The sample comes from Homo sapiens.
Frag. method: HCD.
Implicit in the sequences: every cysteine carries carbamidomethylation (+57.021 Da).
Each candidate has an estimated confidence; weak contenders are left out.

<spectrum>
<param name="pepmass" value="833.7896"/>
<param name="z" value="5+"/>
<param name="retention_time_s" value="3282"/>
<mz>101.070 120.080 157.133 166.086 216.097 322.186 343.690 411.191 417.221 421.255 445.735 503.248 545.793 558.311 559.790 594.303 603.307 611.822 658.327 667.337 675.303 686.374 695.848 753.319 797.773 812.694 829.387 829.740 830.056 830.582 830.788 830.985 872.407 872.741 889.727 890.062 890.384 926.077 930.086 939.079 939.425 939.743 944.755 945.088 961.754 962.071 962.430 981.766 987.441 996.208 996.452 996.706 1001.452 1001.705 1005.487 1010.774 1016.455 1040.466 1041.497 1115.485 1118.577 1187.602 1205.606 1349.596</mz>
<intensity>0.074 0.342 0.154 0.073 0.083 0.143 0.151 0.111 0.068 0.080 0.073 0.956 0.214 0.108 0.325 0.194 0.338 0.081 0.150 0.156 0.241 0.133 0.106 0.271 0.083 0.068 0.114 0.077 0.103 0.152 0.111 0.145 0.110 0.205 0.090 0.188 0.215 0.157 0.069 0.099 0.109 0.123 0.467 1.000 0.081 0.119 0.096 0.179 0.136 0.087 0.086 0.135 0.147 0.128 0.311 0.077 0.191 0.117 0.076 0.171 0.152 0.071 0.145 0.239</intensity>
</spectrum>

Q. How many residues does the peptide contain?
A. Length: 38 residues.

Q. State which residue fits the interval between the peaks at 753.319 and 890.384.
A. The separation is 137.065, consistent with histidine (H) at residue mass 137.059.

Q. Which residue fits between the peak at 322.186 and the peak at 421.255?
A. Spacing 99.069 -> valine (V), residue mass 99.068.

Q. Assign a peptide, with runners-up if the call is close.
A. AIHVHQFGDLSQGCESTGPHYNPLAVPHPQHPGDFGNF
Confidence in the match: 99%

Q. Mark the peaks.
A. 945.088: y26+++ isotope, 503.248: b9++, 944.755: y26+++, 120.080: imm. F, 603.307: b11++, 559.790: b10++, 1005.487: b9, 753.319: y7, 675.303: y12++, 1349.596: y12, 890.384: y8, 872.741: y24+++ isotope, 594.303: b11-H2O++, 1016.455: y28+++, 1115.485: y10, 667.337: b12++, 157.133: a2, 1118.577: b10, 343.690: b6++, 658.327: b12-H2O++, 1205.606: b11, 322.186: b3, 987.441: y27+++, 686.374: b6, 829.387: y23+++, 872.407: y24+++, 558.311: b5, 695.848: b13++, 216.097: internal-SQ, 421.255: b4, 101.070: imm. Q, 166.086: y1, 445.735: b8++, 1187.602: b11-H2O, 417.221: b7++, 812.694: b22+++

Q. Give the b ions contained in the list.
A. b3, b4, b5, b6, b7, b8, b9, b10, b11, b12, b13 and b22.

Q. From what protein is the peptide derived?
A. Extracellular superoxide dismutase [Cu-Zn] (SOD3, P08294), residues 112 to 149.

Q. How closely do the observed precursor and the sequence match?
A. Calculated m/z: 833.7890; error: +0.7 ppm.